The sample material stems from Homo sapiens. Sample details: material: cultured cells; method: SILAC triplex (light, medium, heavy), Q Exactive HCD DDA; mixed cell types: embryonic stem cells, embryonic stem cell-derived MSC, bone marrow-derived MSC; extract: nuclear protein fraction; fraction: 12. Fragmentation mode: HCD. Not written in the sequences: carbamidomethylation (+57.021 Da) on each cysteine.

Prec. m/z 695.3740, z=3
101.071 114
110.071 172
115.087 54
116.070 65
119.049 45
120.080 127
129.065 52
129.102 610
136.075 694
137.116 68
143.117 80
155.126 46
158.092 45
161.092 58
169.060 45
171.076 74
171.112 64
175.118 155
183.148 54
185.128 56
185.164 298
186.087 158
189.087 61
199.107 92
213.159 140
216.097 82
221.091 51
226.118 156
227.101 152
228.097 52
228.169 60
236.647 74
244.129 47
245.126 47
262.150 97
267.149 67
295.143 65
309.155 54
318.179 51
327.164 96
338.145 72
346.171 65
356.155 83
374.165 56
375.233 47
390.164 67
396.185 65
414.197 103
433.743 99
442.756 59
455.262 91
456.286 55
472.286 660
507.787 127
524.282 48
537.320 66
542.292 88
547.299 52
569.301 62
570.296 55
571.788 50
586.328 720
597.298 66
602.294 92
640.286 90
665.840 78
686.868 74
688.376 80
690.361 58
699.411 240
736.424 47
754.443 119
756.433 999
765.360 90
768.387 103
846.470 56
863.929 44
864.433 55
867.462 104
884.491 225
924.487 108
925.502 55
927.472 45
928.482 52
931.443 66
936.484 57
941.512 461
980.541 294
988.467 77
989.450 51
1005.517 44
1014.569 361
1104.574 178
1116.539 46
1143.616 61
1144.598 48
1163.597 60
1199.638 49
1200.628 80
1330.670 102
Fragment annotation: 175.12 [y1] | 262.15 [y2] | 375.23 [y3] | 472.29 [y4] | 236.65 [y4++] | 586.33 [y5] | 699.41 [y6] | 756.43 [y7] | 884.49 [y8] | 941.51 [y9] | 1104.57 [y10] | 1330.67 [y12] | 665.84 [y12++] | 936.48 [y17++] | 213.16 [b2] | 754.44 [b7] | 980.54 [b9] | 1200.63 [b11] | 158.09 [y1-NH3] | 245.13 [y2-NH3] | 455.26 [y4-NH3] | 569.30 [y5-NH3] | 867.46 [y8-NH3] | 433.74 [y8-H2O++] | 924.49 [y9-NH3] | 927.47 [y17-H2O++] | 185.16 [a2] | 143.12 [internal-GI-CO] | 161.09 [internal-TS-CO] | 171.08 [internal-TS-H2O] | 171.11 [internal-GI] | 186.09 [internal-GQ] | 189.09 [internal-TS] | 199.11 [internal-PE-CO] | 221.09 [internal-YG] | 226.12 [internal-PQ] | 227.10 [internal-PE] | 228.17 [internal-VK] | 309.16 [internal-PQT-H2O] | 327.16 [internal-PQT] | 390.16 [internal-PEY] | 414.20 [internal-PQTS] | 101.07 [immonium Q] | 136.08 [immonium Y]
Candidate sequences: {"IVKPQTSPEYGQGINPISR": "near certain, 99%"}
Chemical formula: C92H150N26O29; Measured neutral mass: 2083.100 Da; Order not fixed by the main ion series: I1-V2, K3-S7, P8-E9